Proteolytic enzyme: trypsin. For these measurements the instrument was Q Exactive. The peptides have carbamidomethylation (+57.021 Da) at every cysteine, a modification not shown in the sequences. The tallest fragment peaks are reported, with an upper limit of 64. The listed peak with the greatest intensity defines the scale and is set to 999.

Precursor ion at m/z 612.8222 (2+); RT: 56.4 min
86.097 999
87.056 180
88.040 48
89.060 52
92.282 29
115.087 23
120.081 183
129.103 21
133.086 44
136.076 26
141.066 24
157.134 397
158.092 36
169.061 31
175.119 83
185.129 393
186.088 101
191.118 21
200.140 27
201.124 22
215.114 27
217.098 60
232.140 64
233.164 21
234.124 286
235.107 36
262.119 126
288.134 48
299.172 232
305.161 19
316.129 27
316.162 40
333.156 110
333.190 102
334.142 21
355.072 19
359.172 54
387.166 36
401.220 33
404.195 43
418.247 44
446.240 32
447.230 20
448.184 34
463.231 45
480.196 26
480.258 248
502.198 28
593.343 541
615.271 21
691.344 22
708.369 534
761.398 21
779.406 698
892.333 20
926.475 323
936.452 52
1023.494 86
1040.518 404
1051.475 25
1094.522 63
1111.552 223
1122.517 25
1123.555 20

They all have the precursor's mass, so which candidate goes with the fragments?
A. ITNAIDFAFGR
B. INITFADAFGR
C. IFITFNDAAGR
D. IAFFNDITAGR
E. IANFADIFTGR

Choice E (IANFADIFTGR).

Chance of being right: 99%
Fragment ions: 175.12 -> y1, 232.14 -> y2, 333.19 -> y3, 480.26 -> y4, 593.34 -> y5, 708.37 -> y6, 779.41 -> y7, 926.48 -> y8, 1040.52 -> y9, 1111.55 -> y10, 185.13 -> b2, 299.17 -> b3, 446.24 -> b4, 158.09 -> y1-NH3, 215.11 -> y2-NH3, 316.16 -> y3-NH3, 463.23 -> y4-NH3, 691.34 -> y6-NH3, 761.40 -> y7-H2O, 1023.49 -> y9-NH3, 1094.52 -> y10-NH3, 157.13 -> a2, 418.25 -> a4, 186.09 -> int. AN, 234.12 -> int. NF-CO, 262.12 -> int. NF, 333.16 -> int. ANF, 334.14 -> int. FAD, 404.20 -> int. ANFA, 448.18 -> int. NFAD, 86.10 -> imm L/I, 87.06 -> imm N, 88.04 -> imm D, 120.08 -> imm F